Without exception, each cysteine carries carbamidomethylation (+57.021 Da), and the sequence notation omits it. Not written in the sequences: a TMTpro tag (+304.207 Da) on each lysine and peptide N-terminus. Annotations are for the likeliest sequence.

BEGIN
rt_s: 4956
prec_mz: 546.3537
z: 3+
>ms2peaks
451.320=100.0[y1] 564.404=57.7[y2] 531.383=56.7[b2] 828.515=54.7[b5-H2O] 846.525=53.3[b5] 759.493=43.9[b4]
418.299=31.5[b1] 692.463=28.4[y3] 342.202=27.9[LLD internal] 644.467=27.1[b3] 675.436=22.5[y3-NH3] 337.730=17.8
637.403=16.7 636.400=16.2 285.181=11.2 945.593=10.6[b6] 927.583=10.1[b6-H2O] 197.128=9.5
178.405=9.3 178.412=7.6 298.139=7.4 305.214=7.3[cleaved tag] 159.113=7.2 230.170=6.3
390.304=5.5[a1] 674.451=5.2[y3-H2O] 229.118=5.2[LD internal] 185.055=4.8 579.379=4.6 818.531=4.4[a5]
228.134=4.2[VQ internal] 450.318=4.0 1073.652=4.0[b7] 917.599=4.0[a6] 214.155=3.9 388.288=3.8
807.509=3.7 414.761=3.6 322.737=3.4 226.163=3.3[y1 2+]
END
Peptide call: ILLDSVQLK - almost certain
Modifications: only the fixed ones
Calculated mass: 1636.0420 Da
Explained intensity: 80%
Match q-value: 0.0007
Protein match: 1-phosphatidylinositol 3-phosphate 5-kinase (PIKFYVE, Q9Y2I7)
Organism: Homo sapiens

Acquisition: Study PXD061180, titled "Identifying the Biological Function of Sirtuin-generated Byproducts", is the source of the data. The sample was taken from Homo sapiens. Experimental condition: strain: HCT116; material: cell lysate; extract: soluble fraction after 48-58 °C heat gradient; multiplexed treatments: water control, O-acetyl-ADP-ribose, ADP-ribose, nicotinamide, NAD, AMP (1 mM each). The peptides result from digestion with trypsin. MS/MS on Orbitrap Fusion Lumos, fragmentation by HCD.